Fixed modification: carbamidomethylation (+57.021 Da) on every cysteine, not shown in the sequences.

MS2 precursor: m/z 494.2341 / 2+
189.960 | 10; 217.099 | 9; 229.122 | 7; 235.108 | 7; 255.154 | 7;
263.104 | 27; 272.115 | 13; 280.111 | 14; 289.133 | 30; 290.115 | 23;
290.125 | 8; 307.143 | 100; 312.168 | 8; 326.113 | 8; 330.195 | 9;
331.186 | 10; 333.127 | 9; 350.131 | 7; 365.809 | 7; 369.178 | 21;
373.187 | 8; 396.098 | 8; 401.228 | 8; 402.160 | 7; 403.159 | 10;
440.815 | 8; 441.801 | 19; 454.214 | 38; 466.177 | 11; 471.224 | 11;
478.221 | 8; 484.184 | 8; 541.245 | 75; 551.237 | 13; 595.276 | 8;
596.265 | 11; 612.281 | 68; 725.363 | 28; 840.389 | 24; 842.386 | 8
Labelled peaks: 307.143 [y2 +CK] | 454.214 [y3 +F] | 541.245 [y4 +S] | 612.281 [y5 +A] | 725.363 [y6 +L] | 840.389 [y7 +D] | 263.104 [b2 +FD] | 289.133 [y2-H2O] | 290.115 [y2-NH3] | 235.108 [a2] | 466.177 [ASFC internal]
Top hit: FDLASFCK (99%)
Chemical formula: C45H66N10O13S
Calculated mass: 986.4532 Da
Share of listed intensity explained: 60%
Bond coverage: 6 of 7
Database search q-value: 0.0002
Measured neutral mass: 986.454 Da
Order not fixed by the main ion series: C7-K8

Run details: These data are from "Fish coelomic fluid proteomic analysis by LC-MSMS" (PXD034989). Protein digestion was performed with trypsin. These spectra were measured on timsTOF Pro.